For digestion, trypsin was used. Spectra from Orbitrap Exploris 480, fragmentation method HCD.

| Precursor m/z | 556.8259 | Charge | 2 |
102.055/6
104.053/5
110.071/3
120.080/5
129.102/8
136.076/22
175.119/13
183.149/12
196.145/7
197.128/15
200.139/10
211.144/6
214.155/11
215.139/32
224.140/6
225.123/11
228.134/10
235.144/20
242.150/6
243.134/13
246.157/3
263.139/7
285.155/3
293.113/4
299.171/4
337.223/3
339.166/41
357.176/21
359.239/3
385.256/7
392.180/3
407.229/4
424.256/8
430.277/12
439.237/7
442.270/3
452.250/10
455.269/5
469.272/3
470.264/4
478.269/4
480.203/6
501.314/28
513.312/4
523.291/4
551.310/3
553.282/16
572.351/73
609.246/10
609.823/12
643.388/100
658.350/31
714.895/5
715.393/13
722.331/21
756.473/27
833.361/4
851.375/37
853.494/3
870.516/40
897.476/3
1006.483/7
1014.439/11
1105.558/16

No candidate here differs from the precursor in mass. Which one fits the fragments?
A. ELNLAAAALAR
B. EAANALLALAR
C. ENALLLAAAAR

It is A, ELNLAAAALAR. Ion types: b and y; matched: 12 for A, 4 for B and 3 for C.

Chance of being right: 99%
Explained peaks:
a1	102.055
y1	175.119
internal-LN-CO	200.139
a2	215.139
b2-H2O	225.123
internal-LN	228.134
b2	243.134
y2	246.157
internal-AAAA	285.155
internal-NLA	299.171
b3-H2O	339.166
b3	357.176
y3	359.239
y4	430.277
b4-H2O	452.250
b4	470.264
y5	501.314
b5-H2O	523.291
y6	572.351
y7	643.388
y8	756.473
y9-NH3	853.494
y9	870.516